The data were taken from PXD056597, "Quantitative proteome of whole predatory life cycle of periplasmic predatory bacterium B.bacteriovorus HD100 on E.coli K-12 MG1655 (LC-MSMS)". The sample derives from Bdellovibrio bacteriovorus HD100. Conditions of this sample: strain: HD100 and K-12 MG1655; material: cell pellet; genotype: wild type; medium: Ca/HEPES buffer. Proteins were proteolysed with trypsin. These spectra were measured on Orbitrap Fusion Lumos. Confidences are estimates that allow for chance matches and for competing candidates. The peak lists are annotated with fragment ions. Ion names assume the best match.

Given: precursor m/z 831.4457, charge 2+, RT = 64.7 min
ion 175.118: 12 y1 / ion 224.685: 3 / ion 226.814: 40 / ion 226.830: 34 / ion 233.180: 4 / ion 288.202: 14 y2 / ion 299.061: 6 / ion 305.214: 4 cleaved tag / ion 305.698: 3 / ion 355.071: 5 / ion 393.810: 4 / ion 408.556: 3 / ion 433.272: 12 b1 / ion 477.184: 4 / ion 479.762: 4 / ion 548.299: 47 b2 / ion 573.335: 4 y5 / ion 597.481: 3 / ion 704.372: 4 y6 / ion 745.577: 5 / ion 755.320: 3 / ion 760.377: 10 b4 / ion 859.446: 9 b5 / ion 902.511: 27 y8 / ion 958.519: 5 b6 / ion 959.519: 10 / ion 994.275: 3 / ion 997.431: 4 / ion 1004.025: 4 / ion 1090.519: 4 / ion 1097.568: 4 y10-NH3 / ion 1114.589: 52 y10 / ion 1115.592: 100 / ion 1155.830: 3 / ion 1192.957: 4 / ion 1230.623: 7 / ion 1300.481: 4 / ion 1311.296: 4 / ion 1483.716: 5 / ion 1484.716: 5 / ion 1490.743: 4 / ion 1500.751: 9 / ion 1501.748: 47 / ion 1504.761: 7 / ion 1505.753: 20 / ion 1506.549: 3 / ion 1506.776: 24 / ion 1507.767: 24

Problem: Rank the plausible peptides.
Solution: {"[TMTpro]-QDPDVVMVGEIR": 0.99}

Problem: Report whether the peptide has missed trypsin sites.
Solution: None.

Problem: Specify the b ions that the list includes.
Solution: b1, b2, b4, b5 and b6.